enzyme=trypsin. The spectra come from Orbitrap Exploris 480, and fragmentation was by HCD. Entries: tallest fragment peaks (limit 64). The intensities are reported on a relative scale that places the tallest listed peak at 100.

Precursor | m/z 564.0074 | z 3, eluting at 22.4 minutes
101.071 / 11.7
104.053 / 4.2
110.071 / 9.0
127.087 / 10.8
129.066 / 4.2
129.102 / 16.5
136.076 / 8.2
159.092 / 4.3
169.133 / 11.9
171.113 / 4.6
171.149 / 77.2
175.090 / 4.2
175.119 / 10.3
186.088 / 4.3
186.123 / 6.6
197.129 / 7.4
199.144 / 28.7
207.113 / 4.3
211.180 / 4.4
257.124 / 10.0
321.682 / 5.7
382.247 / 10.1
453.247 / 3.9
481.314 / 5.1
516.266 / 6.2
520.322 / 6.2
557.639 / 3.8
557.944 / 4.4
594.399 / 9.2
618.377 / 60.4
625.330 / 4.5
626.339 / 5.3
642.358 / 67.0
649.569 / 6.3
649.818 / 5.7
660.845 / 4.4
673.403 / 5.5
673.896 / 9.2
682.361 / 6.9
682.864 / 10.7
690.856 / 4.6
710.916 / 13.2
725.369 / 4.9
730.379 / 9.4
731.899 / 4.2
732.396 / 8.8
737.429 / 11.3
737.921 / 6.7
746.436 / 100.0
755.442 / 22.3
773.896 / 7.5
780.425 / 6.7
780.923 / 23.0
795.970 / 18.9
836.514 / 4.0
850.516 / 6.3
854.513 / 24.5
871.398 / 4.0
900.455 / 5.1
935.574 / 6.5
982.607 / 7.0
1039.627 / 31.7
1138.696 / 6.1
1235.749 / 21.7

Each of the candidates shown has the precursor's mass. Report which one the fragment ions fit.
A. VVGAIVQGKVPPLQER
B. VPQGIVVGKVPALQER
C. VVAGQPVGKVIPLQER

It is C, VVAGQPVGKVIPLQER.

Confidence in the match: secure
Ions assigned: y14(2+) = 746.436, a2 = 171.149, y5 = 642.358, y11(2+) = 618.377, y9 = 1039.627, b2 = 199.144, y7 = 854.513, y6 = 755.442, y11 = 1235.749, y15(2+) = 795.970, y13(2+) = 710.916, internal-PV-28 = 169.133, Q immonium = 101.071, y6-18 = 737.429, y1 = 175.119, internal-PVGK = 382.247, internal-AGQ = 257.124, y12-17(2+) = 673.896, internal-PVGKVI = 594.399, internal-PV = 197.129, y8 = 982.607, y14-17(2+) = 737.921, internal-GK = 186.123, b10 = 935.574, y9(2+) = 520.322, y10 = 1138.696, y5(2+) = 321.682, y12-18(2+) = 673.403, internal-PVGKV = 481.314, internal-VA = 171.113, y5-17 = 625.330, internal-GQ = 186.088, internal-AG = 129.066